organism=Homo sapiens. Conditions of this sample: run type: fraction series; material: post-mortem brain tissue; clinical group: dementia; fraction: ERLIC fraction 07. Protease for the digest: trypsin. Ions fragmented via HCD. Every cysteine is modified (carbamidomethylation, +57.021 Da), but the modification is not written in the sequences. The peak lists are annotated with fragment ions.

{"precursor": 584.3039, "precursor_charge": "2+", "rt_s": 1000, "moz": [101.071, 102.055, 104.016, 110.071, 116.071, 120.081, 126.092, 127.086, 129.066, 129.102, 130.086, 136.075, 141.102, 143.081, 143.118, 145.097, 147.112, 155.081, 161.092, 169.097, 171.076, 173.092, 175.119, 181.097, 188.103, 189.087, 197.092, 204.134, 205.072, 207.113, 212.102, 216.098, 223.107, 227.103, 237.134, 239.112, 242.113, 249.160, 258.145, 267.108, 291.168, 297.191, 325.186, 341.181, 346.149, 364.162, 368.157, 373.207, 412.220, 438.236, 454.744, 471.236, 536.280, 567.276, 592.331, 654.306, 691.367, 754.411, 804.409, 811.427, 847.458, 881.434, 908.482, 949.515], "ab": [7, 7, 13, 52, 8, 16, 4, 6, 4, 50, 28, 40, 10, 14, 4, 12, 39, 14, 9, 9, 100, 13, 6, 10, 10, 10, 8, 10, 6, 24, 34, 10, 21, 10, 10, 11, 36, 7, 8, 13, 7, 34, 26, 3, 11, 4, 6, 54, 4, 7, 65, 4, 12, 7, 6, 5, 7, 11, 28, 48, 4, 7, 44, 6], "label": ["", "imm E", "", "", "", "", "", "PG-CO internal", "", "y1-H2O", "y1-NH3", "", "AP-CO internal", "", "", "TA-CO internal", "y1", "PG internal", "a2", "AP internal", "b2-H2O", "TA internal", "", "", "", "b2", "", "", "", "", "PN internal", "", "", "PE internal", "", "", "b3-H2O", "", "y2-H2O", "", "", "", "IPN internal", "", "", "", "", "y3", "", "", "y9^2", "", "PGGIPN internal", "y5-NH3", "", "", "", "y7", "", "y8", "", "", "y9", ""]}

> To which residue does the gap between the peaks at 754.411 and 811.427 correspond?
The residue matching the gap of 57.016 is glycine (G), residue mass 57.021.

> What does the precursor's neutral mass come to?
1166.593 Da, which is the difference m/z − 1.00728 multiplied by 2.

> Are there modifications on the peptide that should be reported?
Negative.

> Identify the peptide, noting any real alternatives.
STAPGGIPNPEK
Estimated confidence: 0.99

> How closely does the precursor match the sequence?
From the calculated m/z, 584.3039, an error of +0.1 ppm follows.

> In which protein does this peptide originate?
Brain and acute leukemia cytoplasmic protein (BAALC, Q8WXS3), residues 68 to 79.